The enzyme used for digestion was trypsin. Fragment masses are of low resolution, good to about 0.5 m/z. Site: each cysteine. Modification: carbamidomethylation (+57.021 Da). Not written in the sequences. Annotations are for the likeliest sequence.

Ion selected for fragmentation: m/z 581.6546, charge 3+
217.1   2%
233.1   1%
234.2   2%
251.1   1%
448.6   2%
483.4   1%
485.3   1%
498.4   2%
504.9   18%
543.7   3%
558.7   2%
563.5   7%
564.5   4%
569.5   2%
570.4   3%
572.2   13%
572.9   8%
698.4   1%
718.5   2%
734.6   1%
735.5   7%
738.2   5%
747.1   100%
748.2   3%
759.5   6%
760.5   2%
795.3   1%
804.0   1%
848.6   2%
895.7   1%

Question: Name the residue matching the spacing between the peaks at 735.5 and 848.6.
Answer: Here the gap is 113.1, a match for leucine or isoleucine (L/I) with its residue mass of 113.1.

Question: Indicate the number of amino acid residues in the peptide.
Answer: 15 amino acid residues.

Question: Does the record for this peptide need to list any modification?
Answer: Modified: yes (a heavy SILAC label on K2, a heavy SILAC label on K9 and a heavy SILAC label on K15).

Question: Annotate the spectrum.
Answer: y_13(2+) = 747.1 | y_8(2+) = 504.9 | b_7 = 735.5 | y_6 = 759.5 | b_2-17 = 234.2 | b_7-17 = 718.5 | y_6 M+1 = 760.5 | b_8 = 848.6

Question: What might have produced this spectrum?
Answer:
1. NK[+8.0142]PANSDIK[+8.0142]FEVTQK[+8.0142] [99%]